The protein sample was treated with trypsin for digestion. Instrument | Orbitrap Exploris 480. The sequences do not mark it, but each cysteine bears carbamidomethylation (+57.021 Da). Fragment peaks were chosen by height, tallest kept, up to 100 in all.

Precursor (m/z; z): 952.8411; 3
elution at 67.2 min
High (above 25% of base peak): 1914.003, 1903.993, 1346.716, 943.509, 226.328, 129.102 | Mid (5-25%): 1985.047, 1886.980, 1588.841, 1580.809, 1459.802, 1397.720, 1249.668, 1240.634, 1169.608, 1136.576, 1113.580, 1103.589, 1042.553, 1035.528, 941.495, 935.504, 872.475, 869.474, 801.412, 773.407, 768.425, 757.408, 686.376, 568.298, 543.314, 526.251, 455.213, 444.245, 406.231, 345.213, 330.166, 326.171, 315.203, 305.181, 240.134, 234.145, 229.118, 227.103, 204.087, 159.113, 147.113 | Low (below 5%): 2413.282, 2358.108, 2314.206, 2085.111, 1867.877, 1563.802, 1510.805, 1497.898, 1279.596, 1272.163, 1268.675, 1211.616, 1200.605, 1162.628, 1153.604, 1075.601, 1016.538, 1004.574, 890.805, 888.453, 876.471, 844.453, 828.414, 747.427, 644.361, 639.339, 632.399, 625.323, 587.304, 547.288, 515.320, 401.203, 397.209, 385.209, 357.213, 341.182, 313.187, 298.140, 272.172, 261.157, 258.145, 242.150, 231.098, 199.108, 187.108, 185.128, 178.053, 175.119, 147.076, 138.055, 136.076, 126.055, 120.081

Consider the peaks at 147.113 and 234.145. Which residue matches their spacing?
The residue mass of serine (S) is 87.032, which matches the gap of 87.032.

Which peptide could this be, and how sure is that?
1. SVKEVTEVAPEVEIPSSAKEDLLTASK | confident, 99%

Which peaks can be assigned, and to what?
y_1 +K 147.11, y_2 +S 234.15, y_3 +A 305.18, y_4 +T 406.23, y_6 +LL 632.40, y_7 +D 747.43, y_8 +E 876.47, y_9 +K 1004.57, y_10 +A 1075.60, y_11 +S 1162.63, y_12 +S 1249.67, y_13 +P 1346.72, y_14 +I 1459.80, y_15 +E 1588.84, y_16(2+) +V 844.45, y_18 +PE 1914.00, y_19 +A 1985.05, y_20(2+) +V 1042.55, y_22 +TE 2314.21, y_23 +V 2413.28, y_25(3+) +KE 890.81, b_2 +SV 187.11, b_3 +K 315.20, b_4 +E 444.25, b_5 +V 543.31, b_6 +T 644.36, b_7 +E 773.41, b_8 +V 872.48, b_9 +A 943.51, b_11 +PE 1169.61, b_12 +V 1268.68, b_13 +E 1397.72, b_14 +I 1510.81, y_1-H2O 129.10, a_2 159.11, a_5 515.32, int. PE-CO 199.11, int. PE 227.10, int. EV 229.12, int. TE 231.10, int. KE-H2O 240.13, int. KE 258.15, int. APE 298.14, int. PEV 326.17, int. EVT 330.17, int. VKE 357.21, int. IPSS 385.21, int. EVAP 397.21, int. TEVA 401.20, int. PEVE 455.21, int. PEVEI 568.30